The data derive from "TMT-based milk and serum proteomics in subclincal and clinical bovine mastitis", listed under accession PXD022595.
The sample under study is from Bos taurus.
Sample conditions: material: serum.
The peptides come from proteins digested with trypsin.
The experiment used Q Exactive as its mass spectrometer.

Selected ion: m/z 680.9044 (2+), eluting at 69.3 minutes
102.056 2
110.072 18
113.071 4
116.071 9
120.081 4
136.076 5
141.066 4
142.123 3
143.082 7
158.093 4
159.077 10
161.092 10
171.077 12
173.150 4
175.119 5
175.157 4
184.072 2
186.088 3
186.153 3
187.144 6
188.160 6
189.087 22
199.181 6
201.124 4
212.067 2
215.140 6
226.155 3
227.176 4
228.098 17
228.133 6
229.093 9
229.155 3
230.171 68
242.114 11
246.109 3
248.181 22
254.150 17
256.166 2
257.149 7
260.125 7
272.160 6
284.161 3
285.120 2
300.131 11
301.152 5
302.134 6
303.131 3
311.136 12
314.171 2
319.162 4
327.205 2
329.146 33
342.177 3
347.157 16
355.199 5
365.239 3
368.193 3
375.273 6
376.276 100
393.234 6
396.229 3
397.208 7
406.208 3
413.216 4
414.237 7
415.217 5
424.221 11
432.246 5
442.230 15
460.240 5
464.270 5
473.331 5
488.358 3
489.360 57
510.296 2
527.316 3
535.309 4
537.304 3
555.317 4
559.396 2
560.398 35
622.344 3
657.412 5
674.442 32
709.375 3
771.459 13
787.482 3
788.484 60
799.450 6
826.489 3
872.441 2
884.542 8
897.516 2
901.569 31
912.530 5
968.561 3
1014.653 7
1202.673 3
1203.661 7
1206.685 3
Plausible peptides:
1. STGTLLNNAIK[TMT6plex] (99%)
PTMs: a TMT 6/10/11-plex tag on K11
Precursor error: +1.3 ppm
Explained intensity: 71%
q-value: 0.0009
Measured neutral mass: 1359.794 Da
Ions assigned:
141.066: TG-H2O internal
158.093: NA-CO internal
159.077: TG internal
161.092: a2+
171.077: b2-H2O+
186.088: NA internal
187.144: TL-CO internal
189.087: b2+
199.181: LL-CO internal
215.140: TL internal
227.176: LL internal
228.098: b3-H2O+
228.133: LN internal
229.093: NN internal
230.171: cleaved tag
242.114: TGT-H2O internal
246.109: b3+
254.150: GTL-H2O internal
260.125: TGT internal
272.160: GTL internal
300.131: NNA internal
319.162: a4+
329.146: b4-H2O+
342.177: LNN internal
347.157: b4+
376.276: y1+
413.216: LNNA internal
432.246: a5+
442.230: b5-H2O+
460.240: b5+
489.360: y2+
555.317: b6-H2O+
560.398: y3+
657.412: y4-NH3+
674.442: y4+
771.459: y5-NH3+
788.484: y5+
872.441: b9+
884.542: y6-NH3+
901.569: y6+
1014.653: y7+